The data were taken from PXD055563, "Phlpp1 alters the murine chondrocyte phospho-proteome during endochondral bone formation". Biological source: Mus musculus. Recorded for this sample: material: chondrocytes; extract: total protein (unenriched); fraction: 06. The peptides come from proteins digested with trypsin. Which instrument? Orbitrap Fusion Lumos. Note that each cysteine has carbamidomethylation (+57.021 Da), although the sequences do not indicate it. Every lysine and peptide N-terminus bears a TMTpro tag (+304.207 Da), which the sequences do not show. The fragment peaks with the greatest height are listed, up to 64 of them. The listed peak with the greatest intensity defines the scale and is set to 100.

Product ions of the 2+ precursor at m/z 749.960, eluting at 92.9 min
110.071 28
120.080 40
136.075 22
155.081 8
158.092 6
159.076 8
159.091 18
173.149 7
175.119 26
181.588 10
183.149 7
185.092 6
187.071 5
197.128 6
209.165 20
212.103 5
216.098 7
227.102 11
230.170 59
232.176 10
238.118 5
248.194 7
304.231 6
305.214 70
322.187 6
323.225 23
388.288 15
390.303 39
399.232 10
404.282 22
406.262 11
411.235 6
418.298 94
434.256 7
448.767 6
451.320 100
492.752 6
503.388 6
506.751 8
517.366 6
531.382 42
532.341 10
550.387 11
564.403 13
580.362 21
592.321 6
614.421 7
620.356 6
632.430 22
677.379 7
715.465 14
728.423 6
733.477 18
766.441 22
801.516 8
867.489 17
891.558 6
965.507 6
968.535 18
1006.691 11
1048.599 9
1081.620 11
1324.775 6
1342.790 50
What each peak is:
y_1+	451.32
y_2+	580.36
y_3+	766.44
y_4+	867.49
y_5+	968.54
y_6+	1081.62
b_1+	418.30
b_2+	531.38
b_3+	632.43
b_4+	733.48
b_6+	1048.60
b_3-H2O+	614.42
b_4-H2O+	715.47
a_1+	390.30
a_2+	503.39
immonium W	159.09
intact tag	305.21
Top hit: LITTWEK
Certainty: near certain
Modified residues: only the fixed ones; Molecular formula: C58[13C]14H117N11[15N]4O18; Monoisotopic mass: 1497.9052 Da; Intensity explained: 47%; Bonds covered: 6 of 6; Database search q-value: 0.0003; Protein match: Transmembrane protein 19 (Tmem19, Q91W52); Residues: 203-209; Protein's organism: Mus musculus; Precursor neutral mass: 1497.905 Da; Residues whose order the peaks leave open: none